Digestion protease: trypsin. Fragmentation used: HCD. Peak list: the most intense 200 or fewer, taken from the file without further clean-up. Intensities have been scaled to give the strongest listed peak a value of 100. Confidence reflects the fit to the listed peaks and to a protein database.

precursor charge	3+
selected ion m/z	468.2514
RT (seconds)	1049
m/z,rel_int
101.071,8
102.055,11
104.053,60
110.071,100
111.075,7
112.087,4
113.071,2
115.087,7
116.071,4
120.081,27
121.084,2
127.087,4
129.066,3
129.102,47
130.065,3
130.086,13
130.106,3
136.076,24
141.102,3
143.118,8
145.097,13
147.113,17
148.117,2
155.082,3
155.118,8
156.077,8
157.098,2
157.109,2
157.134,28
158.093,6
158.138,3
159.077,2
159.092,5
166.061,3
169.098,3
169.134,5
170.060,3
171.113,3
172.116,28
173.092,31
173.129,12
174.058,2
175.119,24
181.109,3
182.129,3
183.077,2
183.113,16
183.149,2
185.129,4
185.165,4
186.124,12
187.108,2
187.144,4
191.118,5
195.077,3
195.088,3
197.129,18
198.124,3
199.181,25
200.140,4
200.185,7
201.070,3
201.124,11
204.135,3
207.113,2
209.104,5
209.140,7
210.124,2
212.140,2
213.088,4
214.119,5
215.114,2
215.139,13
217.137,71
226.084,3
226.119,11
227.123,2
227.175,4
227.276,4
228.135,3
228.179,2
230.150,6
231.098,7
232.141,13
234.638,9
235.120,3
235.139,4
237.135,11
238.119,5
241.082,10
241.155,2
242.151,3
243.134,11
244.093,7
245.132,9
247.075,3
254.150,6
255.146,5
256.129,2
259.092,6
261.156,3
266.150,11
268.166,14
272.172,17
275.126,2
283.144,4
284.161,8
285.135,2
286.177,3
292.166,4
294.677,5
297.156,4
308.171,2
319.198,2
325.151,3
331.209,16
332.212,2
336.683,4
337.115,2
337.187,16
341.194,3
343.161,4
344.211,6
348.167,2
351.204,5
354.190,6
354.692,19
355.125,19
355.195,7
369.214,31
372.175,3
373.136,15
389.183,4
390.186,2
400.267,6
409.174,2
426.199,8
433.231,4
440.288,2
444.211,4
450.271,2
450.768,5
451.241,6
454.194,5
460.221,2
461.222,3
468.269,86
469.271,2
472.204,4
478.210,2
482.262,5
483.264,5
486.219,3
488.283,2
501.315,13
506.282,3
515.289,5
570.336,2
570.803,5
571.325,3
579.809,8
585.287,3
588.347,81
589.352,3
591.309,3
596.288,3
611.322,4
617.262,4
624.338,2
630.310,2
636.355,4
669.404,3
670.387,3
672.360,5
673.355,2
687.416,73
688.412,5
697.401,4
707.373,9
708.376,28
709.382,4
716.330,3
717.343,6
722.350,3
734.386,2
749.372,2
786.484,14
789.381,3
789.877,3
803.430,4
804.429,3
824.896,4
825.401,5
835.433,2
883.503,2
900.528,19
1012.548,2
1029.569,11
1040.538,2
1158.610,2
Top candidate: MLEENVVSTKPR
Estimated confidence: 99%
Mods: none
Theoretical neutral mass: 1401.7286 Da
Mass error: +2.7 ppm
Share of listed intensity explained: 32%
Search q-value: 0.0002
Precursor neutral mass: 1401.732 Da
Annotation:
- 175.119: y1
- 272.172: y2
- 400.267: y3
- 501.315: y4
- 588.347: y5
- 294.677: y5++
- 687.416: y6
- 344.211: y6++
- 786.484: y7
- 900.528: y8
- 450.768: y8++
- 1029.569: y9
- 515.289: y9++
- 1158.610: y10
- 579.809: y10++
- 636.355: y11++
- 245.132: b2
- 617.262: b5
- 716.330: b6
- 157.109: y1-H2O
- 158.093: y1-NH3
- 255.146: y2-NH3
- 570.336: y5-H2O
- 571.325: y5-NH3
- 669.404: y6-H2O
- 670.387: y6-NH3
- 883.503: y8-NH3
- 1012.548: y9-NH3
- 506.282: y9-H2O++
- 570.803: y10-H2O++
- 217.137: a2
- 268.166: internal VVS-H2O
- 286.177: internal VVS
- 325.151: internal ENV-H2O
- 343.161: internal ENV
- 355.125: internal EEN-H2O
- 372.175: internal LEE
- 373.136: internal EEN
- 472.204: internal EENV
- 486.219: internal LEEN
- 102.055: Imm-E
- 104.053: Imm-M
- 112.087: Imm-R-NH3
- 589.352: y5 isotope